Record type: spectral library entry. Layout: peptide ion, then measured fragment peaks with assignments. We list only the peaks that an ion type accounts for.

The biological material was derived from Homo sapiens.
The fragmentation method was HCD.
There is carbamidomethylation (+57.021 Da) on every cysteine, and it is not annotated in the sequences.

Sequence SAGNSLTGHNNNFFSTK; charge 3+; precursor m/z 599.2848
(131.0817,100) a2
(159.0766,42) b2
(335.1927,29) y3
(971.4592,24) y8
(819.3875,18) y15 2+
(482.2612,16) y4
(248.1606,15) y2
(147.1129,15) y1
(554.7624,14) y9 2+
(1165.5365,14) y10
(633.7990,12) y11 2+
(129.1024,11) y1-H2O
(1266.5909,11) y11
(810.8790,11) y15-NH3 2+
(120.0811,11) F immonium
(690.3378,10) y12 2+
(733.8586,9) y13 2+
(241.0939,9) internal GNS-H2O
(583.2761,9) y10 2+
(130.0865,9) y1-NH3
(259.1042,9) internal GNS
(629.3320,8) y5
(1108.5208,8) y9
(110.0717,8) H immonium
(857.4109,8) y7
(725.3459,7) y13-NH3 2+
(216.0972,7) b3
(743.3722,6) y6
(172.0709,5) internal GN
(625.2831,5) y11-NH3 2+
(724.8483,4) y13-H2O 2+
(230.1504,4) y2-H2O
(198.0878,4) b3-H2O
(330.1408,4) b4
(202.0825,4) internal NS
(296.1355,4) internal TGH
(954.4383,4) y8-NH3
(195.0879,4) internal GH
P(correct): 0.99